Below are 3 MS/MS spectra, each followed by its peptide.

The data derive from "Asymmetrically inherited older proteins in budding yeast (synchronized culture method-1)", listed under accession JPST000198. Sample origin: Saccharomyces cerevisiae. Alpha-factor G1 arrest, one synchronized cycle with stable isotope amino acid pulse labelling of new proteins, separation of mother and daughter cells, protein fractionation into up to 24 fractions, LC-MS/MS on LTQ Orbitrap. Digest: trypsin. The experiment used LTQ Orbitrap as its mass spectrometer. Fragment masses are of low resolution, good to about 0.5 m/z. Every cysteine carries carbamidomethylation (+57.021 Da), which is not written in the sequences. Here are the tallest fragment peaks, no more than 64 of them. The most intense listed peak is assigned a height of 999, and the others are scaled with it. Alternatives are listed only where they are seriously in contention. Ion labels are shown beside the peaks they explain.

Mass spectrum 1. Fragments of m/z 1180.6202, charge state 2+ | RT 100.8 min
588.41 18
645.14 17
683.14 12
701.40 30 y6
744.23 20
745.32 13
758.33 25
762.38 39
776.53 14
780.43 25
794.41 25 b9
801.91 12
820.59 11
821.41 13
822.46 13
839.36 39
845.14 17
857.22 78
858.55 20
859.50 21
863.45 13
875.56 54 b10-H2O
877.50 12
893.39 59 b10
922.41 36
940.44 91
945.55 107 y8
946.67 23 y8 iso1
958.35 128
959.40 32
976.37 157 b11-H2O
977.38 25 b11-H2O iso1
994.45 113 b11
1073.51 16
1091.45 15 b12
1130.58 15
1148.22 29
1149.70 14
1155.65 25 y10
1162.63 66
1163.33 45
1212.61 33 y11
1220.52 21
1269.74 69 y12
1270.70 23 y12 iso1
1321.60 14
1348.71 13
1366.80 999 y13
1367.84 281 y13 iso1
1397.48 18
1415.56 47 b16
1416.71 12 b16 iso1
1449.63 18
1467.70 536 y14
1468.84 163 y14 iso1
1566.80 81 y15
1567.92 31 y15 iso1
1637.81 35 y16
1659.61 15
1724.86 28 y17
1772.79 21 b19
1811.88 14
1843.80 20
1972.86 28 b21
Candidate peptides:
  ISSSSSSSAVTPGGPLPFLAEIQK [99%]
Modified residues: none
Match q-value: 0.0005

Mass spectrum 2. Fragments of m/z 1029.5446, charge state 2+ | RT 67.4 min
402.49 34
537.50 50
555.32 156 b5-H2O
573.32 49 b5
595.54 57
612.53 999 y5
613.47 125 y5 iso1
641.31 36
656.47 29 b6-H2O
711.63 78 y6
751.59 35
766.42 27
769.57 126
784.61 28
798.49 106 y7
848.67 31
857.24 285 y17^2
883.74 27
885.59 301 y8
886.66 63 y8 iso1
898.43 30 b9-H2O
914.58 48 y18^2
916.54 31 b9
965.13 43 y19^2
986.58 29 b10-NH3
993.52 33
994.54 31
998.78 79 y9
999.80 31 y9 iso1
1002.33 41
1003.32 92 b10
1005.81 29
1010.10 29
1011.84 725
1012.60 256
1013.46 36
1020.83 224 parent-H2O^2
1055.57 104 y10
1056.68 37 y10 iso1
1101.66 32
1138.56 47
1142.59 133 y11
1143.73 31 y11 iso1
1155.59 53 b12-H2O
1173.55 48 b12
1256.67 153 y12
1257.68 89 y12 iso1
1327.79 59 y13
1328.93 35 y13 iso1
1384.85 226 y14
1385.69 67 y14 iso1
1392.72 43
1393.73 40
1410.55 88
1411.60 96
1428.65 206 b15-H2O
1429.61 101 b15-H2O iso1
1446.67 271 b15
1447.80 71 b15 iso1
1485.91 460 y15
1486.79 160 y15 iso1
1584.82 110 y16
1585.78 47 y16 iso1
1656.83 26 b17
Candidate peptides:
  ETDKVTGANSGISSVPINLR [99%]
Modified residues: none
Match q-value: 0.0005

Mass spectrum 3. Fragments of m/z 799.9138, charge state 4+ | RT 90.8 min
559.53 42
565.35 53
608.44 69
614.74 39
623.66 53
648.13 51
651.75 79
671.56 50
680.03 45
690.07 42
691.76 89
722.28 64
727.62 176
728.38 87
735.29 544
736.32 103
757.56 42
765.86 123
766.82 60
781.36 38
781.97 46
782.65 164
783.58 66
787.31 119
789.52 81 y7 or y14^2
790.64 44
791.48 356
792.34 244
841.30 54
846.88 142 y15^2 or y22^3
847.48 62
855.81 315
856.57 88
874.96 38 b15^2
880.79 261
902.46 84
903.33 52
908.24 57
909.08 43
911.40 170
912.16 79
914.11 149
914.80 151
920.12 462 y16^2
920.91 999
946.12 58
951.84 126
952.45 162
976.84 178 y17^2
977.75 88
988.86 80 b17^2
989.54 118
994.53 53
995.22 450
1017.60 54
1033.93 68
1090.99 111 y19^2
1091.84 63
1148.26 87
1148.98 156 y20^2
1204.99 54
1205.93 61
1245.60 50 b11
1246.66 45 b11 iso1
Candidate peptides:
  MDNVISQLDTKIFNEDLVFANDLSLTLK [85%]
  something unlisted [15%]
Modified residues: none
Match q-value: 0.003